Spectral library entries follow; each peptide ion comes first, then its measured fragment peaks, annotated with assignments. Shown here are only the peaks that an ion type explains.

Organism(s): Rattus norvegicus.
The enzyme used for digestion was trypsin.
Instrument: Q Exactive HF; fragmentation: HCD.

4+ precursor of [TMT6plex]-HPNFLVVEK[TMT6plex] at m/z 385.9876
102.055 [24] [imm. E],
110.072 [46] [imm. H],
120.081 [26] [imm. F],
230.171 [62] [whole tag],
244.156 [6] [y2-H2O++],
289.666 [50] [b3++],
358.265 [10] [y1-H2O],
363.200 [100] [b4++],
367.229 [25] [b1],
376.276 [86] [y1],
419.741 [21] [b5++],
487.311 [26] [y2-H2O],
505.319 [67] [y2],
578.327 [9] [b3],
604.383 [10] [y3],
725.383 [20] [b4],
838.467 [7] [b5]
Confidence in the match: 99%

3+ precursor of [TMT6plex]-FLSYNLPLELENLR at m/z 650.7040
120.081 [40] [imm. F],
136.076 [40] [imm. Y],
175.119 [22] [y1],
183.150 [32] [internal LP-CO],
211.145 [12] [internal LP],
230.171 [24] [whole tag],
278.113 [7] [internal YN],
340.187 [10] [internal PLE],
377.238 [7] [b1],
402.246 [11] [y3],
490.322 [14] [b2],
492.280 [10] [y8++],
531.288 [9] [y4],
559.344 [10] [b3-H2O],
577.358 [33] [b3],
644.375 [28] [y5],
722.401 [7] [b4-H2O],
740.420 [26] [b4],
755.401 [7] [y6-H2O],
773.419 [39] [y6],
826.464 [13] [a5],
854.463 [100] [b5],
886.504 [28] [y7],
939.553 [7] [a6],
966.535 [7] [y8-NH3],
967.548 [27] [b6],
983.555 [80] [y8]
Confidence in the match: 99%

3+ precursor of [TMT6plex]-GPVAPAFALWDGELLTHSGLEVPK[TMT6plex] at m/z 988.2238
110.072 [17] [imm. H],
120.081 [8] [imm. F],
159.092 [13] [imm. W],
230.171 [16] [whole tag],
239.115 [5] [internal TH],
287.192 [6] [b1],
376.277 [9] [y1],
470.782 [15] [y7-H2O++],
473.329 [100] [y2],
483.313 [10] [b3],
488.175 [6] [internal WDGE],
526.356 [6] [a4],
548.320 [17] [y8++],
554.348 [31] [b4],
572.395 [14] [y3],
598.851 [7] [y9++],
701.438 [11] [y4],
722.436 [13] [b6],
814.511 [7] [y5],
869.504 [11] [b7],
871.538 [29] [y6],
940.552 [25] [b8],
958.582 [32] [y7],
982.547 [11] [parent-NH3+++],
1053.623 [32] [b9],
1095.634 [27] [y8],
1196.128 [7] [b21++],
1196.663 [25] [y9],
1354.730 [12] [b11],
1540.797 [8] [b13],
1723.922 [6] [y14]
Confidence in the match: 99%

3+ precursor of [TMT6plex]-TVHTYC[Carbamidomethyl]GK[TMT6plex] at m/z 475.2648
110.072 [65] [imm. H],
133.043 [9] [imm. C(cam)],
136.076 [28] [imm. Y],
230.171 [33] [whole tag],
237.123 [21] [internal TY-CO],
265.119 [4] [internal TY],
284.177 [50] [b3++],
297.170 [8] [y3++],
325.696 [42] [b4-H2O++],
331.217 [17] [b1],
334.700 [35] [b4++],
338.184 [7] [internal VHT],
376.277 [24] [y1],
402.292 [7] [a2],
407.227 [5] [b5-H2O++],
412.274 [4] [b2-H2O],
416.235 [4] [b5++],
430.288 [62] [b2],
433.298 [65] [y2],
469.262 [33] [parent-H2O+++],
539.346 [18] [a3],
567.346 [28] [b3],
576.302 [5] [y3-NH3],
593.329 [100] [y3],
650.380 [4] [b4-H2O],
668.398 [9] [b4],
756.392 [36] [y4],
857.441 [10] [y5]
Confidence in the match: 99%